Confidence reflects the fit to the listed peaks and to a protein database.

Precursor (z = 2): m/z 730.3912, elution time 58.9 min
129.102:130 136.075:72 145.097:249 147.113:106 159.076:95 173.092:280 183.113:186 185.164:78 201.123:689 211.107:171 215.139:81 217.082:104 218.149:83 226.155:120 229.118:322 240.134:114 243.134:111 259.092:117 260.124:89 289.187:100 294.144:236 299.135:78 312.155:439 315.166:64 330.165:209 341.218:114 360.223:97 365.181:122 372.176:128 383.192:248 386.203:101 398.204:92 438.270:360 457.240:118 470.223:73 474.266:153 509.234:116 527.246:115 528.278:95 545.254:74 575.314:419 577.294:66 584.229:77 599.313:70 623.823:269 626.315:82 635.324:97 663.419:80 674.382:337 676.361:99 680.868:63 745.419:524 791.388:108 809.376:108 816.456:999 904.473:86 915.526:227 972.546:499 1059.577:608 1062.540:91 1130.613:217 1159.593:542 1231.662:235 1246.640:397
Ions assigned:
* 147.113 = y1+
* 218.149 = y2+
* 289.187 = y3+
* 360.223 = y4+
* 474.266 = y5+
* 575.314 = y6+
* 674.382 = y7+
* 745.419 = y8+
* 816.456 = y9+
* 915.526 = y10+
* 972.546 = y11+
* 1059.577 = y12+
* 1130.613 = y13+
* 1231.662 = y14+
* 229.118 = b2+
* 330.165 = b3+
* 545.254 = b6+
* 129.102 = y1-H2O+
* 457.240 = y5-NH3+
* 211.107 = b2-H2O+
* 312.155 = b3-H2O+
* 383.192 = b4-H2O+
* 470.223 = b5-H2O+
* 527.246 = b6-H2O+
* 626.315 = b7-H2O+
* 201.123 = a2+
* 145.097 = TA-CO internal
* 173.092 = TA internal
* 260.124 = TAS internal
* 315.166 = VTN internal
* 386.203 = AVTN internal
Hits:
1) EVTASGVAAVTNAAAK, probability 99%
Chemical formula: C61H106N18O23
Theoretical neutral mass: 1458.7678 Da
Error: +0.0 ppm
Share of listed intensity explained: 64%
Bonds covered: 14 of 15
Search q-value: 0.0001
Protein match: CRAL-TRIO domain-containing protein (AXG93_725s1190, A0A176WE05)
Location: 309-324
Order not fixed by the main ion series: E1-V2
Probable second peptide in the scan: ASVSEIEEVPDEAGNPKPPPK (3+), giving b2+ 159.076, y3+ 341.218, y4+ 438.270, y6+ 663.419, y12+ 1246.640

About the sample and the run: Organism of origin: Marchantia polymorpha. Enzyme: trypsin. Fragmentation was carried out by HCD, with Orbitrap Exploris 480 as the instrument.